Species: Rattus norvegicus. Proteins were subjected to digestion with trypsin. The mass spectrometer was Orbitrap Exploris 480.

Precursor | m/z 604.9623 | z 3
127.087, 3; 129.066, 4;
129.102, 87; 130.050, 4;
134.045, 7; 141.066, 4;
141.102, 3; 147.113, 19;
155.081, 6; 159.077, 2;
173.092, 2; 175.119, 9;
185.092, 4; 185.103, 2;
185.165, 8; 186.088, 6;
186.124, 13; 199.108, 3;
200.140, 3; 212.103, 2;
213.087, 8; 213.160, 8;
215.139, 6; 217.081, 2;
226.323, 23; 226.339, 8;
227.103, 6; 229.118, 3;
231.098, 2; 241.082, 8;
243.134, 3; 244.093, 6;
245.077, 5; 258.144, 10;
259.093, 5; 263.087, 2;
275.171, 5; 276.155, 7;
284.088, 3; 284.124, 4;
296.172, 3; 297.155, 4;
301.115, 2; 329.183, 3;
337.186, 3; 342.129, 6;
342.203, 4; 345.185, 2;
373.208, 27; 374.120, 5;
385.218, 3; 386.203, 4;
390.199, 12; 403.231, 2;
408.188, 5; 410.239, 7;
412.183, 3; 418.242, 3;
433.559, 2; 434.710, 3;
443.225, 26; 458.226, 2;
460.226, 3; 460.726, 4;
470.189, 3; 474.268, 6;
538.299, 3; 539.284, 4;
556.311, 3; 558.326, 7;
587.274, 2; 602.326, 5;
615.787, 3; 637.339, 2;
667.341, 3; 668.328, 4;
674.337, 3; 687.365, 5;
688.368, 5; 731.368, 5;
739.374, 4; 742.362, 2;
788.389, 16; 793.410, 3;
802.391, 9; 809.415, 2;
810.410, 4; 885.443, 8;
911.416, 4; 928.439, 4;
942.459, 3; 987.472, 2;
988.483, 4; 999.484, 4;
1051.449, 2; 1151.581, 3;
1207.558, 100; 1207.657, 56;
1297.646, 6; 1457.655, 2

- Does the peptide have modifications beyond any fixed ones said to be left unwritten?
  Nope.

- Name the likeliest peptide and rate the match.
  QGKLEEEGGPGEQAQQK (secure, 99%)

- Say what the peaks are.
  y1 147.113
y2 275.171
y3 403.231
y4 474.268
y5 602.326
y6 731.368
y7 788.389
y8 885.443
y8^2+ 443.225
y9 942.459
y10 999.484
b2 186.088
b5 556.311
b9 928.439
y1-H2O 129.102
y2-NH3 258.144
y3-H2O 385.218
y3-NH3 386.203
y8-NH3^2+ 434.710
b3-H2O 296.172
b3-NH3 297.155
b4-NH3 410.239
b5-H2O 538.299
b5-NH3 539.284
b6-H2O 667.341
b6-NH3 668.328
b9-NH3 911.416
internal GGP 212.103
internal EGG 244.093
internal PGE 284.124
internal PGEQ 412.183

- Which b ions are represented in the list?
  b2, b5 and b9.

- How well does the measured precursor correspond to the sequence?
  The calculated m/z equals 604.9623; accordingly, the error equals +0.1 ppm.

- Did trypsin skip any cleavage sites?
  n = 1; after K3.

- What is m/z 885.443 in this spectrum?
  m/z 885.443 is y8: the last 8 residues (PGEQAQQK), charge 1+.